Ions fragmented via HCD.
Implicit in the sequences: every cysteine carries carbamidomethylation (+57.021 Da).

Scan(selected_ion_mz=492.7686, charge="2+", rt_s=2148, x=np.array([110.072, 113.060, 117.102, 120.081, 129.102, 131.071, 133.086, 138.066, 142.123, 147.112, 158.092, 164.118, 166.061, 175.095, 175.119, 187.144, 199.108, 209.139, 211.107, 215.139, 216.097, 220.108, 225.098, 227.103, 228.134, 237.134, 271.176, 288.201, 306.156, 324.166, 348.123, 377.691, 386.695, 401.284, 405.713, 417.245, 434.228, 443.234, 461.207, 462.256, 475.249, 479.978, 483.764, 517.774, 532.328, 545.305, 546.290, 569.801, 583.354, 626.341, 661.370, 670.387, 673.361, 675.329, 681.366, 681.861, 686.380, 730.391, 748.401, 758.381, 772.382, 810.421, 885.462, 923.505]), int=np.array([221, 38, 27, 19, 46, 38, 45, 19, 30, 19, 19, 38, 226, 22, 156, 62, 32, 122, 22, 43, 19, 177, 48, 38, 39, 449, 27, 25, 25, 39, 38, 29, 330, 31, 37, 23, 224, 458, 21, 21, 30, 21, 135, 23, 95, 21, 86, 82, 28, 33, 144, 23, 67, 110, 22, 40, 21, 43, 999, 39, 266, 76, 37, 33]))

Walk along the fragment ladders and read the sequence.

Precursor m/z = 492.7686, charge = 2+, neutral mass = 983.523 Da.

y ions: C-terminus first, starting mass water plus a proton (19.018):
y1 175.119: +156.101 = R
y2 288.201: +113.082 = L/I
y3 401.284: +113.083 = L/I
y4 532.328: +131.044 = M
y5 661.370: +129.042 = E
y6 748.401: +87.031 = S
y7 885.462: +137.061 = H
Subtracting the last y ion from MH+: 99.07 = V

b ions read from the N-terminal end; the starting point is a proton (1.007):
b2 237.134: +236.127 = a gap consistent with H + V
b3 324.166: +87.032 = S
b? 810.421: +486.255 = a gap (residues unknown)
The gap from the last b ion to the whole peptide (MH+, less water) is 156.10, which corresponds to R

The peptide matched here is VHSEMLLR; its mass is calculated as 983.522 Da. The steps do not tell L from I, so the letters chosen there are not shown by the ladders.

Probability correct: 99%
Peak assignments: 110.072 immonium H, 158.092 y1-NH3, 175.119 y1, 209.139 a2, 225.098 HS internal, 237.134 b2, 271.176 y2-NH3, 288.201 y2, 306.156 b3-H2O, 324.166 b3, 348.123 SEM internal, 401.284 y3, 405.713 b7^2, 434.228 y7-H2O^2, 443.234 y7^2, 461.207 SEML internal, 483.764 precursor-H2O^2, 532.328 y4, 661.370 y5, 730.391 y6-H2O, 748.401 y6, 810.421 b7, 885.462 y7